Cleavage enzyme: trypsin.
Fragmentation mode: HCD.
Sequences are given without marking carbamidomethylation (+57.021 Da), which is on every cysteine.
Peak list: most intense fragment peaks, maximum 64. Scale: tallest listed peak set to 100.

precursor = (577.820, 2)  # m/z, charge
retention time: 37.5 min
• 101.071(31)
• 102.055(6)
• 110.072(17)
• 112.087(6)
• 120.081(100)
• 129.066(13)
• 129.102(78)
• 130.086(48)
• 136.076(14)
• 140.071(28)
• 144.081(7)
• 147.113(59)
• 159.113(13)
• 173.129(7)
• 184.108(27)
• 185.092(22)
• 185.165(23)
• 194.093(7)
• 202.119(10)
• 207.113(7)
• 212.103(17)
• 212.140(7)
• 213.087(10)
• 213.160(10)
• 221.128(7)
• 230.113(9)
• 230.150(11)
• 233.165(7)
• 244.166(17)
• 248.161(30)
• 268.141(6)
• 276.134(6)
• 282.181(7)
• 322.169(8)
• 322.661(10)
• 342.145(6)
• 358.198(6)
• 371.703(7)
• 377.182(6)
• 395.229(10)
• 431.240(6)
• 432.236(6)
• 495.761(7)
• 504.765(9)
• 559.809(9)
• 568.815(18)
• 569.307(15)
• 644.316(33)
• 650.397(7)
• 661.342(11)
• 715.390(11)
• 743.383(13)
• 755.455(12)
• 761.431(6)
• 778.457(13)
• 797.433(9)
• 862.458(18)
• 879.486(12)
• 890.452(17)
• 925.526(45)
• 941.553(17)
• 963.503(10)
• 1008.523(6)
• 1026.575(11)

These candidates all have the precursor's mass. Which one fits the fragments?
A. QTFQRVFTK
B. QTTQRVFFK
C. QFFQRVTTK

Candidate A, QTFQRVFTK.

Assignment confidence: near certain
Matched peaks: 147.113 (y1); 248.161 (y2); 395.229 (y3); 650.397 (y5); 778.457 (y6); 925.526 (y7); 1026.575 (y8); 230.113 (b2); 377.182 (b3); 661.342 (b5); 1008.523 (b8); 504.765 (b8++); 129.102 (y1-H2O); 130.086 (y1-NH3); 230.150 (y2-H2O); 761.431 (y6-NH3); 212.103 (b2-H2O); 213.087 (b2-NH3); 644.316 (b5-NH3); 322.169 (b5-H2O++); 322.661 (b5-NH3++); 743.383 (b6-NH3); 371.703 (b6-H2O++); 890.452 (b7-NH3); 495.761 (b8-H2O++); 101.071 (a1); 202.119 (a2); 568.815 (p-H2O++); 569.307 (p-NH3++); 276.134 (internal FQ); 432.236 (internal FQR); 112.087 (R-NH3 immonium); 120.081 (F immonium)